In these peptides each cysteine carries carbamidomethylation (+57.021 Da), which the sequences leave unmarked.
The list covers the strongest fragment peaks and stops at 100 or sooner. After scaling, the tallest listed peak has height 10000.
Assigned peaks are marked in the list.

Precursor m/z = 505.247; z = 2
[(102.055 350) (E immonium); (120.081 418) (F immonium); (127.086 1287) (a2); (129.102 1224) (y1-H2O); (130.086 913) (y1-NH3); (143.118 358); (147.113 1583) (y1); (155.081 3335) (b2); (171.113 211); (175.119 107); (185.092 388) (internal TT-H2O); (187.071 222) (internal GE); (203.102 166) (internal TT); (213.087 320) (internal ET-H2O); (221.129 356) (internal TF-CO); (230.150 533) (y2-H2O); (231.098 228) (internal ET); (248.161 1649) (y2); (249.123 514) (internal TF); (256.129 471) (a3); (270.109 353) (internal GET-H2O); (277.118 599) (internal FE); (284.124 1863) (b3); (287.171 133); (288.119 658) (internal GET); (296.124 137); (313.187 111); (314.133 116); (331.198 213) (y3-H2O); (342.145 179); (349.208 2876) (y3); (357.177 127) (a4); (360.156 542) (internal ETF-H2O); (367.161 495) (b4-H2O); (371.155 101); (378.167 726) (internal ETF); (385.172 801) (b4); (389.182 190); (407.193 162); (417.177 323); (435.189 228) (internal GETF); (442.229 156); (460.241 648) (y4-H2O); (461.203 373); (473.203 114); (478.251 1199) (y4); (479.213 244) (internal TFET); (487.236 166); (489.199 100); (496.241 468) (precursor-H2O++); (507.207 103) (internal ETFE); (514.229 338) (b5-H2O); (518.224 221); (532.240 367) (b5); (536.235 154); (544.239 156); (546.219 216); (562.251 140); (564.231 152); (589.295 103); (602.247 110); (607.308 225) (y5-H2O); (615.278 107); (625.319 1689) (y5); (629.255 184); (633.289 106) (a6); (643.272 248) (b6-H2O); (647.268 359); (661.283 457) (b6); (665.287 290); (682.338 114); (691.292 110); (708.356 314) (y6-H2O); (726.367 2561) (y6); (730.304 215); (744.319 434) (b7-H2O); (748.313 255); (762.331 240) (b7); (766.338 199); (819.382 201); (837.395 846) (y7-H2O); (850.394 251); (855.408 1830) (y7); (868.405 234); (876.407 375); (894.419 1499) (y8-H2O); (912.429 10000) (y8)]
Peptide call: PGETFETTK
Probability: 99%
Next best: none in contention
Monoisotopic mass: 1008.4764 Da; Bonds covered: 8 of 8; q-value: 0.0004; Taxon: Flavobacterium johnsoniae; Precursor neutral mass: 1008.479 Da; Peptide ends: one end was not made by the enzyme

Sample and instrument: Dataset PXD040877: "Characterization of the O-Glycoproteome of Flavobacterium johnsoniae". Organism: Flavobacterium johnsoniae UW101. enzyme=trypsin. MS used: Orbitrap Fusion Lumos.